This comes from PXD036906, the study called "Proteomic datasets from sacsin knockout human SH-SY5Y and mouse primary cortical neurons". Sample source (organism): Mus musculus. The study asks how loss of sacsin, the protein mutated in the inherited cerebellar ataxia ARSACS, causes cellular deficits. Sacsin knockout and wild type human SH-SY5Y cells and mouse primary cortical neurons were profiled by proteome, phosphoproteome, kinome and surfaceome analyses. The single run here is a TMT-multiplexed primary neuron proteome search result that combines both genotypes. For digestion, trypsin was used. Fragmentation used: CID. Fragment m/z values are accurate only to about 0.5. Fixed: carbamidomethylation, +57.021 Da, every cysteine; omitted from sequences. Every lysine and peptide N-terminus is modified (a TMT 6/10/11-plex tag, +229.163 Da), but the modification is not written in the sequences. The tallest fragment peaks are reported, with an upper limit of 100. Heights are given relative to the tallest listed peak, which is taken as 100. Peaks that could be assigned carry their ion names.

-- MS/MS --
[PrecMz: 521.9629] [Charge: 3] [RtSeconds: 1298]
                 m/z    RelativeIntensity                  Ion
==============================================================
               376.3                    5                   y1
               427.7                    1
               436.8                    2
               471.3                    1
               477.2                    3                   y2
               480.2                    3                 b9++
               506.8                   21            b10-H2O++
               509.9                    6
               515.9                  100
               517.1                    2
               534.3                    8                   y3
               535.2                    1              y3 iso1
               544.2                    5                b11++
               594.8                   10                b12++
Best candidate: TTAPGGSASAGTK
Estimated probability: 90%
Molecular formula: C60[13C]8H116N16[15N]2O23; Monoisotopic mass: 1562.8670 Da; Intensity explained: 33%; Cleavages seen: 4 of 12; Organism: Mus musculus; Measured neutral mass: 1562.867 Da; Order not fixed by the main ion series: T1-S9